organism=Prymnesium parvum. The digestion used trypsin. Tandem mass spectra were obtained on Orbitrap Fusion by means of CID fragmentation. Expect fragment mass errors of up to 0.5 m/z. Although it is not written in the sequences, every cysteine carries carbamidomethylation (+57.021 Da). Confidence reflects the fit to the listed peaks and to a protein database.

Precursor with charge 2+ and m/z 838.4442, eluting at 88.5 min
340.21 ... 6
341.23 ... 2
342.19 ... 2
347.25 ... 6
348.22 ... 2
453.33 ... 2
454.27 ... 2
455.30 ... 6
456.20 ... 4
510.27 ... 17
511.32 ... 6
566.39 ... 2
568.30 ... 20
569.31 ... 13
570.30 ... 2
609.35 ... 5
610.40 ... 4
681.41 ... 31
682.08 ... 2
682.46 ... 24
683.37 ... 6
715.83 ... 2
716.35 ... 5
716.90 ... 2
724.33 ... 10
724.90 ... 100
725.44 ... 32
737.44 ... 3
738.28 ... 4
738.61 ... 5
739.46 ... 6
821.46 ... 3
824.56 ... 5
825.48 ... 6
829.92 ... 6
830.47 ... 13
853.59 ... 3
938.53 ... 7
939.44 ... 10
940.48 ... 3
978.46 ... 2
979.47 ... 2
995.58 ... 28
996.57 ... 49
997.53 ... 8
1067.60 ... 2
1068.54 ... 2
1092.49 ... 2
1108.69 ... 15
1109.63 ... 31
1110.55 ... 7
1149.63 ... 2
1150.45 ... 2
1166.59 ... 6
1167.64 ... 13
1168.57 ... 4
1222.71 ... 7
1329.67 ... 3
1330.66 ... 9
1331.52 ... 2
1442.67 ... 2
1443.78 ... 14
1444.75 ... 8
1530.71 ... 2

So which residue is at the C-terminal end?
Lysine, K.

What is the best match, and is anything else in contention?
LDPEILGNSQVYISK (prob. 99%)

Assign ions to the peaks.
681.41	b6
995.58	y9
568.30	b5
510.27	y4
1108.69	y10
939.44	b9
724.33	y13^2
938.53	y8
347.25	y3
455.30	b4
511.32	y4+i
1166.59	b11
609.35	y5
738.28	b7
940.48	b9+i
737.44	y6
1329.67	b12
1149.63	b11-17
1067.60	b10
1150.45	b11-17+i

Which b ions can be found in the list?
b4, b5, b6, b7, b9, b10, b11 and b12.